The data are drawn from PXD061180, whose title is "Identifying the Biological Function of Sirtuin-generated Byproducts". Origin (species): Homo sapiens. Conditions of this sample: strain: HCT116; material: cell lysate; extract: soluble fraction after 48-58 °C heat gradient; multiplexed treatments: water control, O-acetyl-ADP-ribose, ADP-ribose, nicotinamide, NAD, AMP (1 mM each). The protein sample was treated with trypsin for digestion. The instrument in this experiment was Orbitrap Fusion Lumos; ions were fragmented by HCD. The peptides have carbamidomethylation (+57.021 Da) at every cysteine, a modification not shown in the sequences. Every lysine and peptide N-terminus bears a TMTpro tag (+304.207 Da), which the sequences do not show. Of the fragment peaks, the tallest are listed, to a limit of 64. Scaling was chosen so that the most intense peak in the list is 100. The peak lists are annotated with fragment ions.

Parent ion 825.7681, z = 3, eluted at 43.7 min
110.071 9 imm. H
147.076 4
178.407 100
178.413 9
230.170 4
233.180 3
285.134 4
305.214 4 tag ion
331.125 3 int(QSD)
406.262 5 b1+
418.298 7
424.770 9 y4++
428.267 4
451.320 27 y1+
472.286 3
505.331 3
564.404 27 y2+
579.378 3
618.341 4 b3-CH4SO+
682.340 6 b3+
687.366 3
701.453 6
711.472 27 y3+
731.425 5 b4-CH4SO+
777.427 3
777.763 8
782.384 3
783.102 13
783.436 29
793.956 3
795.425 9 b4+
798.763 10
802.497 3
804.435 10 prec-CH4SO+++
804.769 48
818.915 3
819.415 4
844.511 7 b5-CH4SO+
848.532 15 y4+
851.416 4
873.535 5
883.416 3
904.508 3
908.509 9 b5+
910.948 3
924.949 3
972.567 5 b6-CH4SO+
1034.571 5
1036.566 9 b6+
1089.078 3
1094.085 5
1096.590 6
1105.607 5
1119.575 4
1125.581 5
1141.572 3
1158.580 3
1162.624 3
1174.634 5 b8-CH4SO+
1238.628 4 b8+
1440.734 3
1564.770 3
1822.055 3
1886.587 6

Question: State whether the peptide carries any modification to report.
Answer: Yes. On the peptide: oxidation on M2 and oxidation on M9.

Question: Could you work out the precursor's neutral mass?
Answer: A neutral mass of 2474.282 Da follows from (m/z − 1.00728) × 3.

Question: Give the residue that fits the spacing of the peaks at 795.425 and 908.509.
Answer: The difference is 113.084, which corresponds to leucine or isoleucine (L/I), residue mass 113.084.

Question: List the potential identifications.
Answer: TM(+15.99)ELLQSDM(+15.99)NQHFLK, almost certain

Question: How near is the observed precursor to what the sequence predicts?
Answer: Error +1.2 ppm vs. calculated m/z 825.7671.

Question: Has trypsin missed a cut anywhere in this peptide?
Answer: Zero.